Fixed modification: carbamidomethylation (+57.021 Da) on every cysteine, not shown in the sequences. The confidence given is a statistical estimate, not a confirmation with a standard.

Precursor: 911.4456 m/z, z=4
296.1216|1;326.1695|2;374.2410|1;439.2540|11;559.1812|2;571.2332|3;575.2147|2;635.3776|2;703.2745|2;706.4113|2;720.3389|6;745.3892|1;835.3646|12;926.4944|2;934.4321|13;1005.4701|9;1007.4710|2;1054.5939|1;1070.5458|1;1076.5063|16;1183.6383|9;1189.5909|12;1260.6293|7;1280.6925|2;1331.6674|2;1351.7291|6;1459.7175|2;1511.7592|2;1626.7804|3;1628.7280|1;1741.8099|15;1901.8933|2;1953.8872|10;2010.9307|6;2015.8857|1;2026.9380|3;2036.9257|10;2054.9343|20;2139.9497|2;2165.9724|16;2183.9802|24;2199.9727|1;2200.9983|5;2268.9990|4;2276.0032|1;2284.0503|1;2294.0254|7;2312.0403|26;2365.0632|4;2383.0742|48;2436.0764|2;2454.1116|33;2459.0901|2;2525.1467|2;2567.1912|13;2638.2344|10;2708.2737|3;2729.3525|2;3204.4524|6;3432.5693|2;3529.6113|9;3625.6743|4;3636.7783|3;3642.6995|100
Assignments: 374.2410 y(3); 926.4944 y(7); 1054.5939 y(8); 1183.6383 y(9); 1280.6925 y(10)
ID: QSSMDSEGNFNPQPVDTSNITIPEKLEYFINK
Estimated probability: 60%
Could also be: none found
Observed mass: 3641.753 Da

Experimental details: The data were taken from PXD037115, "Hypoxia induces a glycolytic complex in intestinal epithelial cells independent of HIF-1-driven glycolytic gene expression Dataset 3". Source species: Homo sapiens. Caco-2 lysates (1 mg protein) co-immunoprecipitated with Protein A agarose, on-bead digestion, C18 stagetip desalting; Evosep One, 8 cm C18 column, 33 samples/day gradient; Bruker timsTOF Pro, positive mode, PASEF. The sample: strain: Caco-2; material: cells. Proteolytic enzyme: trypsin. These are deconvoluted peaks, so an ion of higher charge, the precursor included, can appear at its 1+ m/z.